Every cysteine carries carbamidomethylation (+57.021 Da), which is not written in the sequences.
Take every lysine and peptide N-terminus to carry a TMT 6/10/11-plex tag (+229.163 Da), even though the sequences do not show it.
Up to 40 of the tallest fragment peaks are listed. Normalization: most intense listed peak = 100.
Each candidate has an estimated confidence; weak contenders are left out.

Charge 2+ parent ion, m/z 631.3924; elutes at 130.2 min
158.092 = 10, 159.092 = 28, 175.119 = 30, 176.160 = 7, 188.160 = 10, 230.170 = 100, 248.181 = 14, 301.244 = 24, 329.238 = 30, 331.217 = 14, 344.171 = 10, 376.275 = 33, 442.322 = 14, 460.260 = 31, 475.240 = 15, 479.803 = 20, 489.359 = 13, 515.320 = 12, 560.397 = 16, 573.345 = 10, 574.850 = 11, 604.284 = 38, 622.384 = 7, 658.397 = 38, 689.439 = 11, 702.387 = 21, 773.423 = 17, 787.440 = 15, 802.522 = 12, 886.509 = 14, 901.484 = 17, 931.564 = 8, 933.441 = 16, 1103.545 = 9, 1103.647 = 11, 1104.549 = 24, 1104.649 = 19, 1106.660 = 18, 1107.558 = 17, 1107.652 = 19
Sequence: TEIEALK (probable)
PTMs: only the fixed ones; Molecular formula: C51[13C]8H102N10[15N]2O17; Precursor error: +0.6 ppm; Share of listed intensity explained: 39%; Cleavages seen: 6 of 6
Annotation:
158.092 = 10 ?, 159.092 = 28 ?, 175.119 = 30 ?, 176.160 = 7 ?, 188.160 = 10 ?, 230.170 = 100 tag ion, 248.181 = 14 ?, 301.244 = 24 ?, 329.238 = 30 ?, 331.217 = 14 b1, 344.171 = 10 ?, 376.275 = 33 y1, 442.322 = 14 ?, 460.260 = 31 b2, 475.240 = 15 ?, 479.803 = 20 ?, 489.359 = 13 y2, 515.320 = 12 ?, 560.397 = 16 y3, 573.345 = 10 b3, 574.850 = 11 ?, 604.284 = 38 ?, 622.384 = 7 prec-H2O++, 658.397 = 38 ?, 689.439 = 11 y4, 702.387 = 21 b4, 773.423 = 17 b5, 787.440 = 15 ?, 802.522 = 12 y5, 886.509 = 14 b6, 901.484 = 17 ?, 931.564 = 8 y6, 933.441 = 16 ?, 1103.545 = 9 ?, 1103.647 = 11 ?, 1104.549 = 24 ?, 1104.649 = 19 ?, 1106.660 = 18 ?, 1107.558 = 17 ?, 1107.652 = 19 ?

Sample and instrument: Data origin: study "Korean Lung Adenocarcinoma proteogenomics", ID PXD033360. Organism of origin: Homo sapiens. The sample: material: lung tissue; clinical group: never-smoker lung adenocarcinoma without EGFR or ALK alteration; extract: tryptic peptides, high-pH reversed-phase fraction, global proteome; fraction: 12. The digestion used trypsin. Instrument used: Q Exactive. Fragmentation used: HCD.